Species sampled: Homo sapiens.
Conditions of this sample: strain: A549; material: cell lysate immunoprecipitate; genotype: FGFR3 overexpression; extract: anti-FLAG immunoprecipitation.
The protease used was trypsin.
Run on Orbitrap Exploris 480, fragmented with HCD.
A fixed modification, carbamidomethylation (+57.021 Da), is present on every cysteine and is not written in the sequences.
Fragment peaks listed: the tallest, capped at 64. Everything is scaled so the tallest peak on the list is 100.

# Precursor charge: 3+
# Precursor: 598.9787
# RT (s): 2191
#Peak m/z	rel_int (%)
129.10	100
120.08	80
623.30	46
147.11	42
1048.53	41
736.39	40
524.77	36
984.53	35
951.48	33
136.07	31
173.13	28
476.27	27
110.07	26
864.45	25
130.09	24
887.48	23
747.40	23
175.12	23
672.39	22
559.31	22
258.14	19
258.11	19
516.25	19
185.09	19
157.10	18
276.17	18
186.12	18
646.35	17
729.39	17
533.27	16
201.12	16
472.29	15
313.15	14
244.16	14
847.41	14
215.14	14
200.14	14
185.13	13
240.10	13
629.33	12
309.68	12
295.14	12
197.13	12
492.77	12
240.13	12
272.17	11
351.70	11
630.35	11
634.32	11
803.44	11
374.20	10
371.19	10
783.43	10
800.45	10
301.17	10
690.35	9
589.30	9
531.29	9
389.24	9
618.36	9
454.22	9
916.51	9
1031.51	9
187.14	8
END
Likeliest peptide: FKEQLTPSQIM(ox)SLEK, almost certain, 99%
Modified residues: oxidation on M11
Chemical formula: C79H131N19O26S
Monoisotopic mass: 1793.9233 Da
Backbone bonds with an ion: 11 of 14
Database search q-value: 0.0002
From protein: Transcription factor A, mitochondrial (TFAM, Q00059)
Residues: 117-131
Observed mass: 1793.914 Da
Order not shown by the fragments: F1-K2, E3-Q4, L13-E14
Annotated peaks: 147.11 y1; 389.24 y3; 476.27 y4; 623.30 y5; 736.39 y6; 864.45 y7; 951.48 y8; 1048.53 y9; 524.77 y9++; 276.17 b2; 533.27 b4; 646.35 b5; 747.40 b6; 374.20 b6++; 129.10 y1-H2O; 130.09 y1-NH3; 258.14 y2-H2O; 559.31 y5-CH4SO; 672.39 y6-CH4SO; 800.45 y7-CH4SO; 847.41 y7-NH3; 887.48 y8-CH4SO; 984.53 y9-CH4SO; 1031.51 y9-NH3; 492.77 y9-CH4SO++; 516.25 b4-NH3; 629.33 b5-NH3; 729.39 b6-H2O; 157.10 int. PS-CO; 173.13 int. SL-CO; 185.09 int. PS; 187.14 int. LT-CO; 197.13 int. LT-H2O; 201.12 int. SL; 215.14 int. LT; 258.11 int. EQ; 295.14 int. PSQ-H2O; 313.15 int. PSQ; 120.08 immonium F